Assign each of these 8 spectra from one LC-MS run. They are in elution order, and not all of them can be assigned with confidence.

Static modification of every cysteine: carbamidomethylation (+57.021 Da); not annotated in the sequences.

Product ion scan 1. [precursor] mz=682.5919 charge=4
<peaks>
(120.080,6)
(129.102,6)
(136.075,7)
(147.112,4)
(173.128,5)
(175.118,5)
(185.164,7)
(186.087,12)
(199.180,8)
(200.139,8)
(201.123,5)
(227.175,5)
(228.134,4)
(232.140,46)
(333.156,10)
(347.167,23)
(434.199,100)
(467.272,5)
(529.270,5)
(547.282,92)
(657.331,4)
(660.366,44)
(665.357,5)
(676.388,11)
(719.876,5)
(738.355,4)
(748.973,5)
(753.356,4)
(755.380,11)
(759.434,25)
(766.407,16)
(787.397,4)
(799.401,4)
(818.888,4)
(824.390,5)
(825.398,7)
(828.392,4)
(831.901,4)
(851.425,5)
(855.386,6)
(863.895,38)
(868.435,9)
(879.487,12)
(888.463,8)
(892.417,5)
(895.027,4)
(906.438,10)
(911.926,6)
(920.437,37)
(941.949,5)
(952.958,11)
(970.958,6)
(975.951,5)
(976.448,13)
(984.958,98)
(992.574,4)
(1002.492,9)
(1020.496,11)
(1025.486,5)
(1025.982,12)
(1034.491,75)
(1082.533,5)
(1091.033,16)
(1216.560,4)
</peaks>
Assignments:
120.080 Imm-F
136.075 Imm-Y
173.128 int(LS-CO)
175.118 y1
186.087 b2
199.180 int(IL-CO)
200.139 int(NI-CO)
201.123 int(LS)
227.175 int(IL)
228.134 int(NI)
232.140 y2
333.156 b3
347.167 y3
434.199 y4
529.270 y5-H2O
547.282 y5
660.366 y6
753.356 b6
759.434 y7
855.386 b14-NH3²⁺
863.895 b14²⁺
911.926 b15-NH3²⁺
920.437 b15²⁺
975.951 b16-H2O²⁺
976.448 b16-NH3²⁺
984.958 b16²⁺
1025.486 b17-H2O²⁺
1025.982 b17-NH3²⁺
1034.491 b17²⁺
1091.033 b18²⁺
Best candidate: ANFYKENEAM[Oxidation]LRENIEVILSN[Deamidated]GR
Confidence in the match: firm
Next best: none in contention
Chemical formula: C117H187N33O40S
Precursor error: +1.9 ppm
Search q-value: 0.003
Organism: Saccharomyces cerevisiae
Precursor neutral mass: 2726.338 Da

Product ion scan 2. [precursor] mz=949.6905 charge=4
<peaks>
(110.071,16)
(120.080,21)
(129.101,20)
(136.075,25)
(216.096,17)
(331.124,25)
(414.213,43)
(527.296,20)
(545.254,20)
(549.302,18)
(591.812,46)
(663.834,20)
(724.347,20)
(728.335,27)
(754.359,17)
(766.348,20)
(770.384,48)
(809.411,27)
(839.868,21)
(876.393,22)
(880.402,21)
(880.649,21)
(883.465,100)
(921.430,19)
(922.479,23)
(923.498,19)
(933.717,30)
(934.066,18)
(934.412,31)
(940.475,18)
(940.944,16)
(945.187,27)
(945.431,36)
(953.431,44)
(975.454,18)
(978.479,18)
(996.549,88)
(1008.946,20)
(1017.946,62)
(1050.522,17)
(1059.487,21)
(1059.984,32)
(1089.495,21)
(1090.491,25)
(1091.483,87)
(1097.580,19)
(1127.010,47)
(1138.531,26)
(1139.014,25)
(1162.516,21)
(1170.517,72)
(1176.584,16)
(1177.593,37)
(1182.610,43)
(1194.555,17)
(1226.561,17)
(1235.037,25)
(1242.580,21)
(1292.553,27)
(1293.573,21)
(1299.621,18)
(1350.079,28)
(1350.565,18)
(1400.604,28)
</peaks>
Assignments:
110.071 Imm-H
120.080 Imm-F
129.101 y1-H2O
136.075 Imm-Y
216.096 int(TN)
331.124 int(TND)
414.213 b3
527.296 b4
545.254 y10²⁺
549.302 b9²⁺
663.834 b11²⁺
724.347 y7
766.348 y14²⁺
770.384 b6
839.868 y15²⁺
880.402 y31⁴⁺
880.649 y31⁴⁺+i
883.465 b7
921.430 y17-CH4SO²⁺
933.717 y25³⁺
945.187 parent-NH3⁴⁺
945.431 parent-NH3⁴⁺+i
953.431 y17²⁺
975.454 y9
996.549 b8
1008.946 y18-H2O²⁺
1017.946 y18²⁺
1059.487 y19-CH4SO²⁺
1059.984 y19-CH4SO²⁺+i
1089.495 y10
1090.491 y10+i
1091.483 y19²⁺
1097.580 b9
1127.010 y20²⁺
1170.517 y21²⁺
1235.037 y22²⁺
1292.553 y23²⁺
Best candidate: YIHLNELLTNDESAFENLM[Oxidation]GN[Deamidated]RNNHNSNTSTSK at M+1
Confidence in the match: tentative
Next best: YIHLNELLTN[Deamidated]DESAFENLM[Oxidation]GNRN[Deamidated]NHNSNTSTSK [speculative]; YIHLNELLTN[Deamidated]DESAFENLM[Oxidation]GN[Deamidated]RNNHNSNTSTSK [speculative]; YIHLNELLTN[Deamidated]DESAFENLM[Oxidation]GNRNN[Deamidated]HNSNTSTSK [speculative]
Organism: Saccharomyces cerevisiae
Precursor neutral mass: 3794.733 Da (M+1 peak)

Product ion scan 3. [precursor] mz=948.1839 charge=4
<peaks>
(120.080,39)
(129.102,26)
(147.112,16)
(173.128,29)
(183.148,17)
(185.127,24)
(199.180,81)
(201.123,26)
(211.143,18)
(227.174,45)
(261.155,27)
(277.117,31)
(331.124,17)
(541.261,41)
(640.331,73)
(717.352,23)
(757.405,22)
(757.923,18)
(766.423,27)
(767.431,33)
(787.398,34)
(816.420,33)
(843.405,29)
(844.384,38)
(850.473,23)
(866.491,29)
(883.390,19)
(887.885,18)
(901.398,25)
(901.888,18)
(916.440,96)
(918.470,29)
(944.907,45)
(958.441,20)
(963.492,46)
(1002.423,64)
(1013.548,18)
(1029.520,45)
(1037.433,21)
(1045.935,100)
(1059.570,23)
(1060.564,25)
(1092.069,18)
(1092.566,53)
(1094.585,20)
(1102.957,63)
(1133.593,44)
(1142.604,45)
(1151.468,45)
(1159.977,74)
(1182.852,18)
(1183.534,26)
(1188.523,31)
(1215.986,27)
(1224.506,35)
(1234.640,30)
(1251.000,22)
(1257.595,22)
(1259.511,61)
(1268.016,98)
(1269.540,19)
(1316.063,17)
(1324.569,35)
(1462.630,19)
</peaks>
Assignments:
120.080 Imm-F
129.102 y1-H2O
147.112 y1
173.128 int(LS-CO)
183.148 int(LP-CO)
199.180 a2
201.123 int(LS)
211.143 int(LP)
227.174 b2
261.155 y2
277.117 int(FE)
331.124 int(SNE)
541.261 int(PLSNE)
640.331 int(PLSNEV)
767.431 b7
843.405 y7
844.384 y15²⁺
866.491 b8
883.390 y24³⁺
901.398 y16²⁺
944.907 y17²⁺
958.441 y8
1002.423 y18²⁺
1013.548 b9
1037.433 y19-NH3²⁺
1045.935 y19²⁺
1102.957 y20²⁺
1142.604 b10
1151.468 y21-NH3²⁺
1159.977 y21²⁺
1183.534 y10-NH3
1188.523 y32³⁺
1215.986 y22-NH3²⁺
1224.506 y22²⁺
1257.595 y11
1259.511 y23-NH3²⁺
1268.016 y23²⁺
1316.063 y24-NH3²⁺
1324.569 y24²⁺
1462.630 y26²⁺
Best candidate: ILPLSNEVFEISENNSDSNSNNN[Deamidated]GNKDSSFNFNK
Confidence in the match: fair
Next best: ILPLSNEVFEISENNSDSNSN[Deamidated]NNGNKDSSFNFNK [speculative]; ILPLSNEVFEISENNSDSNSNN[Deamidated]NGNKDSSFNFNK [speculative]; ILPLSNEVFEISENNSDSN[Deamidated]SNNNGNKDSSFNFNK [speculative]
Organism: Saccharomyces cerevisiae
Precursor neutral mass: 3788.706 Da

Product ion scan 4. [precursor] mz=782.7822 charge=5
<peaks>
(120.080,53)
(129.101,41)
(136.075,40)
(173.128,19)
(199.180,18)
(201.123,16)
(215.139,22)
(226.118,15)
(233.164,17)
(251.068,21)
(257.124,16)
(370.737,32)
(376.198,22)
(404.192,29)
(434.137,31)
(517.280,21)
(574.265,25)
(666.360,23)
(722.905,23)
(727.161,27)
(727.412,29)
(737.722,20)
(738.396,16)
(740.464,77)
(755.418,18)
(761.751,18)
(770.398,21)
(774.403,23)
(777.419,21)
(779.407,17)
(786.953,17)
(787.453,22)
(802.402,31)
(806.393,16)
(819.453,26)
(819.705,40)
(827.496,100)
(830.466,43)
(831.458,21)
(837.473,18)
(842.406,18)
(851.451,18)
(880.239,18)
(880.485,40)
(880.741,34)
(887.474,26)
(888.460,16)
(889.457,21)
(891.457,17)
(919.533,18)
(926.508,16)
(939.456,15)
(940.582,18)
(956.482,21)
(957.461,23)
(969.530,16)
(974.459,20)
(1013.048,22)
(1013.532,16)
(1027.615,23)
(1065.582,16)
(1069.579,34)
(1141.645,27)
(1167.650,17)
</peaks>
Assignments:
120.080 Imm-F
129.101 y1-H2O
136.075 Imm-Y
201.123 y2-NH3
257.124 b3
370.737 y7²⁺
376.198 a4
404.192 b4
517.280 b5
574.265 int(PQFNS)
740.464 y7
827.496 y8
940.582 y9
974.459 b9
1027.615 y10
1141.645 y11
Best candidate: AANFIQNQSPQFNSPYDSNNSNTNLNSLSPQAILAK at M+2
Confidence in the match: speculative
Next best: AANFIQNQSPQFNSPYDSNNSNTN[Deamidated]LNSLSPQAILAK at M+1 [speculative]; AANFIQNQSPQFN[Deamidated]SPYDSNNSNTNLNSLSPQAILAK at M+1 [speculative]; AANFIQNQSPQFNSPYDSNNSN[Deamidated]TNLNSLSPQAILAK at M+1 [speculative]
Precursor neutral mass: 3908.875 Da (M+2 peak)

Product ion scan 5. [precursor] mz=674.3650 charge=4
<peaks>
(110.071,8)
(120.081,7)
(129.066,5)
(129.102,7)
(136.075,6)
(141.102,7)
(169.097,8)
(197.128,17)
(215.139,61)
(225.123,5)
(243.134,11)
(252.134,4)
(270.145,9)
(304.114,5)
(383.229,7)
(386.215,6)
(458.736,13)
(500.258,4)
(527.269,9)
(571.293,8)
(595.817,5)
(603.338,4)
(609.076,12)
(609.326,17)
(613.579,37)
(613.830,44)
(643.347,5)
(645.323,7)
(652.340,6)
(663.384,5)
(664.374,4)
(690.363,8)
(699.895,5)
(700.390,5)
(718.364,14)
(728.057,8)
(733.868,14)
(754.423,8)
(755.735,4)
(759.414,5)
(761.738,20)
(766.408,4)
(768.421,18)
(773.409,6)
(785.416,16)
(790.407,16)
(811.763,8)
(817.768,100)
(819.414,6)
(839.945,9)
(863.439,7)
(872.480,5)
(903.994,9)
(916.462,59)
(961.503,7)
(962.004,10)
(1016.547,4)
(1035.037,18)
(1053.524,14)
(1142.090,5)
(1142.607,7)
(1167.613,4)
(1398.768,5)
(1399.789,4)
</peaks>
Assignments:
110.071 Imm-H
120.081 Imm-F
136.075 Imm-Y
141.102 int(PA-CO)
169.097 int(PA)
215.139 a2
225.123 b2-H2O
243.134 b2
252.134 int(PAT-H2O)
270.145 int(PAT)
383.229 int(IPAT)
386.215 y3
458.736 y8²⁺
500.258 y4
527.269 y9²⁺
571.293 y5
613.579 y21⁴⁺
613.830 y21⁴⁺+i
645.323 int(PATIFD)
652.340 y11²⁺
690.363 y17³⁺
718.364 y6
728.057 y18³⁺
733.868 y12²⁺
761.738 y19³⁺
785.416 y20³⁺
790.407 y13²⁺
817.768 y21³⁺
819.414 y7
839.945 y14²⁺
903.994 y15²⁺
916.462 y8
961.503 y16²⁺
962.004 y16²⁺+i
1035.037 y17²⁺
1053.524 y9
Best candidate: EIPATIFDKVIYHLHPTFANPNR at M+1
Confidence in the match: firm
Next best: none in contention
Chemical formula: C126H189N33O33
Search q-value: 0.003
Organism: Saccharomyces cerevisiae
Precursor neutral mass: 2693.431 Da (M+1 peak)

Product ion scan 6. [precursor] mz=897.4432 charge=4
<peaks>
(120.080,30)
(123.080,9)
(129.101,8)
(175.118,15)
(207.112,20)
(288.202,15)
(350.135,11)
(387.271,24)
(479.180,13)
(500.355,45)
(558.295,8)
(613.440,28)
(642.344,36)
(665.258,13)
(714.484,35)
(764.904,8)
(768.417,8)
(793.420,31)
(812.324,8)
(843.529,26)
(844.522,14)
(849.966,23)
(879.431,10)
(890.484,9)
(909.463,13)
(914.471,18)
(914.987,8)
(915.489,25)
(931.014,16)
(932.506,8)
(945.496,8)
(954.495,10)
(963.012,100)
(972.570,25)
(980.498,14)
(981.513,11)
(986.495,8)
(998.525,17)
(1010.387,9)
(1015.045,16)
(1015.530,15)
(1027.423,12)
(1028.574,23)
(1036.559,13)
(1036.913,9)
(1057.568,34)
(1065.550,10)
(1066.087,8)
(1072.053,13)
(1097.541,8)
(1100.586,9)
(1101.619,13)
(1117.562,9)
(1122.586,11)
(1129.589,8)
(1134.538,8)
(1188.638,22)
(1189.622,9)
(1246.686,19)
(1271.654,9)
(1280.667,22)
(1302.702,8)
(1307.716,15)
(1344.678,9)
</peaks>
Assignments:
120.080 Imm-F
175.118 y1
207.112 a2
288.202 y2
350.135 b3
387.271 y3
479.180 b4
500.355 y4
613.440 y5
665.258 b5
714.484 y6
812.324 b6
843.529 y7
972.570 y8
1010.387 b8-NH3
1015.045 y18²⁺
1027.423 b8
1065.550 y19²⁺
1101.619 y9
1122.586 y20²⁺
1188.638 y10
1271.654 y23-NH3²⁺
Best candidate: SFDEWFNTPFANTGGQDKIELSEEETLLVIR at M+1
Confidence in the match: good
Next best: none in contention
Chemical formula: C161H241N39O54
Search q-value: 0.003
Organism: Saccharomyces cerevisiae
Precursor neutral mass: 3585.744 Da (M+1 peak)

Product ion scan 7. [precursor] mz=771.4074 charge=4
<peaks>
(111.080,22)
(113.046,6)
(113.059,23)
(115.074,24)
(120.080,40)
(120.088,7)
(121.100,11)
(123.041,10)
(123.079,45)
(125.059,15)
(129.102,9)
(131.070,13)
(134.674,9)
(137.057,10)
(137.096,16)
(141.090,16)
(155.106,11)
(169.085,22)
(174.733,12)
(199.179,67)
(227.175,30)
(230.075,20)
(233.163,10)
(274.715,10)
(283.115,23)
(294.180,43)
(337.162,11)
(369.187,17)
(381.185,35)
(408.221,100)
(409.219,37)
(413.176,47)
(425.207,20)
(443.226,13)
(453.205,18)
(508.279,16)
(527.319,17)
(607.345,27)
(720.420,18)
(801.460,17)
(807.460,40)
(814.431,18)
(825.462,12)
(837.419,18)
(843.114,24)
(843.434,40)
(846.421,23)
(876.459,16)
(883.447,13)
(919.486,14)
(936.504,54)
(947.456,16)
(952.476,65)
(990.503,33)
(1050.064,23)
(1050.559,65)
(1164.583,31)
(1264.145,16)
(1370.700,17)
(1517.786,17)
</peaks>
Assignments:
120.080 Imm-F
129.102 y1-H2O
199.179 a2
227.175 b2
294.180 y2
508.279 y4
607.345 y5
720.420 y6
807.460 y7
814.431 y14-H2O²⁺
919.486 y8-NH3
936.504 y8
952.476 y25³⁺
1050.064 y18²⁺
1050.559 y18²⁺+i
1164.583 y20²⁺
1264.145 y22²⁺
1370.700 y12
1517.786 y13
Best candidate: LLDNVQANDPAREKFSSFIESIVVDFK at M+1
Confidence in the match: good
Next best: none in contention
Chemical formula: C139H217N35O44
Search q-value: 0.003
Organism: Saccharomyces cerevisiae
Precursor neutral mass: 3081.600 Da (M+1 peak)

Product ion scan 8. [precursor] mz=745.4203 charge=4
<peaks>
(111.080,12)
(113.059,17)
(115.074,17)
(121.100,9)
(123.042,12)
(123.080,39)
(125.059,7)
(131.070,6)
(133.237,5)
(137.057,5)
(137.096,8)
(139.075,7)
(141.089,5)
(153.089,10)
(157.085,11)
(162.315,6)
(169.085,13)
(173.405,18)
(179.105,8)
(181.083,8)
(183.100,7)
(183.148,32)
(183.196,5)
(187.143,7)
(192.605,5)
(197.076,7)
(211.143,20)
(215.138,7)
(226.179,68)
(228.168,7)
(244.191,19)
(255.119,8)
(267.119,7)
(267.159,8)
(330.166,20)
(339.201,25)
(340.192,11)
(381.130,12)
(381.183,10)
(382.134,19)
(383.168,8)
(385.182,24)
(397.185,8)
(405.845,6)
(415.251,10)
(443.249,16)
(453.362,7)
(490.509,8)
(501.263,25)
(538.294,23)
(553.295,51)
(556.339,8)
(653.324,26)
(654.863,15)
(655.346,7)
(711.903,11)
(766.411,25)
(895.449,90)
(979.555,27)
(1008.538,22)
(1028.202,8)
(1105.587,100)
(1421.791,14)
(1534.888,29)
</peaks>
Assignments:
183.148 int(LP-CO)
187.143 a2
211.143 int(LP)
215.138 b2
330.166 b3
339.201 int(PLQ)
443.249 b4
538.294 y4
553.295 y9²⁺
556.339 b5
653.324 y5
654.863 b12²⁺
766.411 y6
895.449 y7
1008.538 y8
1105.587 y9
1421.791 b13
1534.888 b14
Best candidate: LTDLLSLINSTHLLPLQPIEIDYTVR at M+1
Confidence in the match: good
Next best: LTDLLSLINSTHLLPLQ[Deamidated]PIEIDYTVR [speculative]
Chemical formula: C136H225N33O41
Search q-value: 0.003
Organism: Saccharomyces cerevisiae
Precursor neutral mass: 2977.652 Da (M+1 peak)

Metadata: Sample: Saccharomyces cerevisiae. FLAG-purified SWI/SNF with 29N59 nucleosomes and Gal4-VP16, BS3 crosslinked, TCA precipitated, reduced, alkylated, trypsin digested, C18 desalted, strong cation exchange fractionated; LTQ Orbitrap Elite; pLink and Nexus crosslink search. Sample conditions: material: purified SWI/SNF complex bound to nucleosomes; treatment: BS3 crosslinking; dose: 115 uM BS3; time: 2 h crosslinking. Cleavage enzyme: trypsin. The instrument was LTQ Orbitrap Elite, and the fragmentation method was HCD.